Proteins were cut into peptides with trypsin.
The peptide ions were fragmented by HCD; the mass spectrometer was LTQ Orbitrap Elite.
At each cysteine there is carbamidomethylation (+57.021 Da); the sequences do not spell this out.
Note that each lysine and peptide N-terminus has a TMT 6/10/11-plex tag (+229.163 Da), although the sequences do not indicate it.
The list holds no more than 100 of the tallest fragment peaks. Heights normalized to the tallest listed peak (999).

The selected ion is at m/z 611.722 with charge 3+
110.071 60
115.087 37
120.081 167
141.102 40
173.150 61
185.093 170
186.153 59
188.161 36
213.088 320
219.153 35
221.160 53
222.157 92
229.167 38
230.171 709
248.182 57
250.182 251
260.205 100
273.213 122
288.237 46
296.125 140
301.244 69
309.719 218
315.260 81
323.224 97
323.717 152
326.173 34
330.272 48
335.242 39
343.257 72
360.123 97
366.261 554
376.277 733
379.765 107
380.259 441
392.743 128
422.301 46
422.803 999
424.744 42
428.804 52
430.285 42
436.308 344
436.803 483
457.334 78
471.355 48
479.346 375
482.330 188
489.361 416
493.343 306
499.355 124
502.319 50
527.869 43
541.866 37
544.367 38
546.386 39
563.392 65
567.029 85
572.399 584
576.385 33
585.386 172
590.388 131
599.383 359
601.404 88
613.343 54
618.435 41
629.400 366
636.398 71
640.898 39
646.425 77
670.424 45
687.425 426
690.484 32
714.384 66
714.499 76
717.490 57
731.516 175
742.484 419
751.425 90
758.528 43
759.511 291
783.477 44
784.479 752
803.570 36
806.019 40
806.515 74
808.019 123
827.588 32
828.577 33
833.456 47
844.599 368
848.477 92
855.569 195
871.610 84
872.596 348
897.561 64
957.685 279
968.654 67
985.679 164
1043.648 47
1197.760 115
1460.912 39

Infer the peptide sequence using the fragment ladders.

The precursor m/z of 611.722 at charge 3+ translates to a neutral mass of 1832.144 Da.

From the C-terminus, the y series, with water plus one proton (19.018) as its origin:
y1 376.277: +357.259 = K(+229.16)
y2 489.361: +113.084 = L/I
y3 636.398: +147.037 = M(+15.99)
y4 751.425: +115.027 = D
y5 848.477: +97.052 = P
MH+ minus the last y ion: 984.67 = an unresolved gap

b series, N-terminal residue first, counted from a proton (1.007):
b1 343.257: +342.250 = L/I with the terminal +229.16
b2 499.355: +156.098 = R
b3 646.425: +147.070 = F
b4 759.511: +113.086 = L/I
b5 872.596: +113.085 = L/I
b6 985.679: +113.083 = L/I
b8 1197.760: +212.081 = a gap, perhaps D + P
From the last b ion to the whole peptide (MH+ - H2O): 617.38 = an unresolved gap

The peptide that matches is IRFLILPDM(ox)LK, with a calculated mass of 1832.136 Da. The ladders do not distinguish L from I.

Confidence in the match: almost certain, 99%
Explained peaks: 120.08 is imm(F) | 230.17 is whole tag | 250.18 is b2++ | 315.26 is a1 | 323.72 is b3++ | 326.17 is internal LPD | 343.26 is b1 | 360.12 is internal PDM(ox) | 376.28 is y1 | 380.26 is b4++ | 392.74 is y5-CH4SO++ | 424.74 is y5++ | 436.80 is b5++ | 482.33 is b2-NH3 | 489.36 is y2 | 493.34 is b6++ | 499.36 is b2 | 541.87 is b7++ | 572.40 is y3-CH4SO | 590.39 is p-CH4SO+++ | 599.38 is b8++ | 618.44 is a3 | 629.40 is b3-NH3 | 636.40 is y3 | 646.43 is b3 | 687.43 is y4-CH4SO | 731.52 is a4 | 742.48 is b4-NH3 | 751.43 is y4 | 759.51 is b4 | 784.48 is y5-CH4SO | 844.60 is a5 | 848.48 is y5 | 855.57 is b5-NH3 | 872.60 is b5 | 897.56 is y6-CH4SO | 957.69 is a6 | 968.65 is b6-NH3 | 985.68 is b6 | 1197.76 is b8